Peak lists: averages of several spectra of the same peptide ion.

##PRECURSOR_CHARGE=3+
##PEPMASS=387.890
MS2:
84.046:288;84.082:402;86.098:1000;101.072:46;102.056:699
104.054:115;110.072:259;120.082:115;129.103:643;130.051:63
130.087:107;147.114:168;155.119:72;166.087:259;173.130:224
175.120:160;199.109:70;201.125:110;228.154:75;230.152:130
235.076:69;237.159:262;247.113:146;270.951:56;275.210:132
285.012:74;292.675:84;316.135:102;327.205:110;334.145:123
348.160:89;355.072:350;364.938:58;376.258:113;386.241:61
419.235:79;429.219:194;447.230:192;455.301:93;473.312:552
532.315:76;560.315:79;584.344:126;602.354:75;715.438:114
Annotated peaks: 147.114: y1, 275.210: y2, 376.258: y3, 473.312: y4, 237.159: y4^2+, 602.354: y5, 715.438: y6, 247.113: b2, 334.145: b3, 447.230: b4, 560.315: b5, 129.103: y1-H2O, 130.087: y1-NH3, 455.301: y4-H2O, 228.154: y4-H2O^2+, 584.344: y5-H2O, 292.675: y5-H2O^2+, 316.135: b3-H2O, 429.219: b4-H2O, 419.235: a4, 532.315: a5, 173.130: internal SL-CO, 199.109: internal PT, 201.125: internal SL, 230.152: internal TK, 235.076: internal M[+15.9949]S, 327.205: internal PTK, 348.160: internal M[+15.9949]SL, 84.046: Imm-E-H2O, 84.082: Imm-K-NH3, 86.098: Imm-L/I, 102.056: Imm-E, 104.054: Imm-M
Possible sequences:
1) VM[+15.9949]SLLEPTKK, probability 0.99
Calculated monoisotopic mass: 1160.6475 Da | Cleavages seen: 8 of 9

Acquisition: Source organism: Escherichia coli. Fragmentation type: HCD.